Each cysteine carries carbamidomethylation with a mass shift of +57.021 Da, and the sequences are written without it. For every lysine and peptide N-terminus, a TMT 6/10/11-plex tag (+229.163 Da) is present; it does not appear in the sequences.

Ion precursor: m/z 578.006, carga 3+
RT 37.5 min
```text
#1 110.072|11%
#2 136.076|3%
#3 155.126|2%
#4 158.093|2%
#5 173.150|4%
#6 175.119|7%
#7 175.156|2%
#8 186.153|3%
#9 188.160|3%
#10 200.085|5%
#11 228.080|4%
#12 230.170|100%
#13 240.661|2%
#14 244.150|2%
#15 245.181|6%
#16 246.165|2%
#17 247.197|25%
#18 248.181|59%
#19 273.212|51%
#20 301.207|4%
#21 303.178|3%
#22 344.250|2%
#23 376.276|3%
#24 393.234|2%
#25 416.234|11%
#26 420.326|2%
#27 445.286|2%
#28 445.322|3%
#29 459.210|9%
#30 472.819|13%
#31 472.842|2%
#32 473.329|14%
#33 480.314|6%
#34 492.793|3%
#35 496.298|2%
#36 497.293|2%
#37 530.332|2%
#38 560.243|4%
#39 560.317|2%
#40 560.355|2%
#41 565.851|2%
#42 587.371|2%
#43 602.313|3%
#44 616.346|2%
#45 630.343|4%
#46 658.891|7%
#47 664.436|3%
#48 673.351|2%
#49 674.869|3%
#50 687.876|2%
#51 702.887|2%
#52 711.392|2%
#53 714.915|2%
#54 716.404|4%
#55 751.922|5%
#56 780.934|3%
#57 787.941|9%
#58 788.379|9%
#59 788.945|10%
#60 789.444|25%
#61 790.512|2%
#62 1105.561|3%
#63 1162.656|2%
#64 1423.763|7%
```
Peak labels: 376.28 y(1) +K | 473.33 y(2) +P | 587.37 y(3) +N | 472.82 y(4)^2 +K | 530.33 y(5)^2 +D | 565.85 y(6)^2 +A | 658.89 y(7)^2 +W | 716.40 y(8)^2 +D | 301.21 b(1) +A | 416.23 b(2) +D | 602.31 b(3) +W | 673.35 b(4) +A | 788.38 b(5) +D | 630.34 b(7)^2 +KN | 273.21 a(1) | 230.17 intact tag
Call: ADWADKNPK
ID confidence: secure, 99%
Explained intensity: 46%
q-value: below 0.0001
From protein: Nitrate/nitrite binding protein NrtA (nrtA, P38043)
Position in protein: 274-282
Observed mass: 1730.996 Da

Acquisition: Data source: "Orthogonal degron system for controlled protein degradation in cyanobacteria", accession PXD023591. The material is from Synechococcus elongatus PCC 7942 = FACHB-805. Sample details: strain: PCC 7942; method: TMT labelling, nanoLC-MS/MS Q Exactive HF-X, HCD DDA; mixed conditions: uninduced, 2 h induced, 4 h induced degron system (3 replicates each). Proteins were cut into peptides with trypsin.